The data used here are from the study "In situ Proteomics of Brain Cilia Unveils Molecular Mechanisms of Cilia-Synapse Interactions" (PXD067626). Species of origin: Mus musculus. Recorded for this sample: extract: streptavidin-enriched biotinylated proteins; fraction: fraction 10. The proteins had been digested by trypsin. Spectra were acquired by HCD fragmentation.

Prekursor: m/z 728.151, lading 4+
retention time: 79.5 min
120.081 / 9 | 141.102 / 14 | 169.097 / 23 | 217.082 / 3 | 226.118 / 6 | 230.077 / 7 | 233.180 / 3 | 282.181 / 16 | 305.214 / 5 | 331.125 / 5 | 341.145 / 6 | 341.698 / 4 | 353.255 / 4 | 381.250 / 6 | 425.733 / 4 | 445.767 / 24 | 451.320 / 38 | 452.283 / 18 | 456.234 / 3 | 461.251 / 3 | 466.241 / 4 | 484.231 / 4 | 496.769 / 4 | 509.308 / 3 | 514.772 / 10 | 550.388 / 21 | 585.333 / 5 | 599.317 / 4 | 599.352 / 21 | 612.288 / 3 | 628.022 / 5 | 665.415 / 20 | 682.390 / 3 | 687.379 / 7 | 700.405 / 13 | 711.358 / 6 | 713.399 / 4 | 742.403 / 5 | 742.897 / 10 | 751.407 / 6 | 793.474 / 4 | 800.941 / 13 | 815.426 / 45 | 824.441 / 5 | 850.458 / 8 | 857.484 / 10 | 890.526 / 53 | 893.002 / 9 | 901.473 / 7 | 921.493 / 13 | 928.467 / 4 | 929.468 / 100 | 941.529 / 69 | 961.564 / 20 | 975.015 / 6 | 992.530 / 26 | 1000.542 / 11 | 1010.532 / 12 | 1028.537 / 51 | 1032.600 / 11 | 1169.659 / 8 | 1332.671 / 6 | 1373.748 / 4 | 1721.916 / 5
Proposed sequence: (tmtpro)-FFTDNVPALVQGFHAAPQDVK(tmtpro)
How sure: firm
Alternative assignments: -
Chemical formula: C123[13C]14H207N29[15N]4O36
Bond coverage: 19 of 20
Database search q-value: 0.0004
Source protein: MMS19 nucleotide excision repair protein homolog (Mms19, Q9D071)
Location: 869-889
Organism: Mus musculus
Fragment ions: 451.320 is y1; 550.388 is y2; 665.415 is y3; 793.474 is y4; 890.526 is y5; 445.767 is y5++; 961.564 is y6; 1032.600 is y7; 1169.659 is y8; 585.333 is y8++; 1373.748 is y10; 687.379 is y10++; 751.407 is y11++; 800.941 is y12++; 857.484 is y13++; 893.002 is y14++; 941.529 is y15++; 628.022 is y15+++; 452.283 is b1; 599.352 is b2; 700.405 is b3; 815.426 is b4; 929.468 is b5; 1028.537 is b6; 975.015 is b15++; 1010.532 is b16++; 742.403 is y11-H2O++; 742.897 is y11-NH3++; 682.390 is b3-H2O; 901.473 is a5; 1000.542 is a6; 141.102 is internal PA-CO; 169.097 is internal PA; 217.082 is internal TD; 226.118 is internal PQ; 230.077 is internal DN; 282.181 is internal PAL; 331.125 is internal TDN; 341.145 is internal PQD; 381.250 is internal VPAL; 509.308 is internal PALVQ; 120.081 is F immonium; 305.214 is intact tag